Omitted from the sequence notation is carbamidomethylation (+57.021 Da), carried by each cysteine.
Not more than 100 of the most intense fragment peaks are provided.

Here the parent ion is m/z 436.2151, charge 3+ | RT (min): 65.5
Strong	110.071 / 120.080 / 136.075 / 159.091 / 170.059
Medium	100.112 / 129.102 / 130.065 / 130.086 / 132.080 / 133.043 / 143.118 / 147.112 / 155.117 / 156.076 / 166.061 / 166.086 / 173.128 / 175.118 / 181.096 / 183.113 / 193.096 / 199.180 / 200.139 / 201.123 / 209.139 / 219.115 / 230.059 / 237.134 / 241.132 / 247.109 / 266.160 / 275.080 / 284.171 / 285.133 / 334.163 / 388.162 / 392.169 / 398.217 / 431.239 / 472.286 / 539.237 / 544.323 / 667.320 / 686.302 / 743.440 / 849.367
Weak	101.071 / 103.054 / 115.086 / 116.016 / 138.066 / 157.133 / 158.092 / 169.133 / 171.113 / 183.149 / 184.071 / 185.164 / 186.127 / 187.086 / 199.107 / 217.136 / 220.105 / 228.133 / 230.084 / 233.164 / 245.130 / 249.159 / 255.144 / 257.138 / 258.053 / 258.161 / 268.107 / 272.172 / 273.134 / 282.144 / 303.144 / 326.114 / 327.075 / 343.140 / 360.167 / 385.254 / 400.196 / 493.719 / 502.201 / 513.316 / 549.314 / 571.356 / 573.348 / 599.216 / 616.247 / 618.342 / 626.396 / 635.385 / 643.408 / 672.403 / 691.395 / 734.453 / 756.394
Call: CNINNFIFHK
Match probability: 99%
Mods: only the fixed ones
Formula: C59H87N17O15S
Monoisotopic mass: 1305.6288 Da
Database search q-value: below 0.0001
Source protein: Protein kinase C delta type (PRKCD, Q05655)
Residues: 344-353
Residues the ladder does not order: C1-N2
Fragment matches:
- imm. H, 110.071
- imm. F, 120.080
- y1-H2O, 129.102
- y1-NH3, 130.086
- a1, 133.043
- y1, 147.112
- b2-NH3, 258.053
- y2-H2O, 266.160
- b2, 275.080
- y2, 284.171
- a3, 360.167
- b3, 388.162
- internal IFH, 398.217
- y3, 431.239
- b4, 502.201
- y4, 544.323
- b5-NH3, 599.216
- b5, 616.247
- y5, 691.395
Further peaks fit a co-eluting peptide: GYVHYFFGCR [z=3] - y1 175.118, y3 392.169, y4 539.237, y5 686.302, y6 849.367

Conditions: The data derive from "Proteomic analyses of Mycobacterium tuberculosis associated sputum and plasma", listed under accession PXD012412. Organisms in this study: Mycobacterium tuberculosis and Homo sapiens. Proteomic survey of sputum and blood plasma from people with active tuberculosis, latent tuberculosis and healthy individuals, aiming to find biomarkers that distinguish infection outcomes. The sample: extract: FASP tryptic digest. Digestion enzyme: trypsin. Instrument = Q Exactive; fragmentation = HCD.